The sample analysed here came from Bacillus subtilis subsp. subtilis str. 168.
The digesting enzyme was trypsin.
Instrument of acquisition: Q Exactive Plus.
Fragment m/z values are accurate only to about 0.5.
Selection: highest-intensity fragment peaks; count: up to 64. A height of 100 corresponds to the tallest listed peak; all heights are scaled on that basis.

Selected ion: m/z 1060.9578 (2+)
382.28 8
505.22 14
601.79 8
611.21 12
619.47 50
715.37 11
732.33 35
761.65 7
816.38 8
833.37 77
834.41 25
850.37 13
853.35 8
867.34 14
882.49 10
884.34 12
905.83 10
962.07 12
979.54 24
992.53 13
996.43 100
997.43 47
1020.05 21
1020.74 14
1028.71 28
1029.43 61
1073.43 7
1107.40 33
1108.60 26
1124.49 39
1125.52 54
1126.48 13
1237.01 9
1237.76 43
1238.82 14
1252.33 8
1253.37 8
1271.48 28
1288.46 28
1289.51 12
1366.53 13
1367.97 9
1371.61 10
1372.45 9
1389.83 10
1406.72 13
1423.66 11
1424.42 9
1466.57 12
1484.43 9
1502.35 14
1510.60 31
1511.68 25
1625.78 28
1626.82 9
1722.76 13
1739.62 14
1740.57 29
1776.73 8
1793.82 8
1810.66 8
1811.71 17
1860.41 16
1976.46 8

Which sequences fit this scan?
M[Oxidation]YANDSGELQYTLNNEDK
Est. probability: 99%
Other candidates: none

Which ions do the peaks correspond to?
b3 at 382.28, y4 at 505.22, b5 at 611.21, y10++ or y5 at 619.47, y6-NH3 at 715.37, y6 at 732.33, y7-NH3 at 816.38, y7 at 833.37, y7 iso1 at 834.41, b8-NH3 at 867.34, b8 at 884.34, y16++ at 905.83, y8-NH3 or b9-H2O at 979.54, y8 at 996.43, b10-H2O or y9-NH3 at 1107.40, y9 at 1124.49, b10 at 1125.52, b10 iso1 at 1126.48, y10 at 1237.76, y10 iso1 at 1238.82, b11-NH3 at 1271.48, b11 at 1288.46, b11 iso1 at 1289.51, y11 at 1366.53, b12-H2O at 1371.61, b12-H2O iso1 at 1372.45, y12 at 1423.66, y13 at 1510.60, y13 iso1 at 1511.68, y14 at 1625.78, y14 iso1 at 1626.82, y15-NH3 at 1722.76, y15 at 1739.62, y16-NH3 at 1793.82, y16 at 1810.66

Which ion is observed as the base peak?
Identity of m/z 996.43: y8 - the last 8 residues (YTLNNEDK), charge 1+.

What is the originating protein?
Methyl-accepting chemotaxis protein McpB (mcpB, P39215), residues 233 to 250.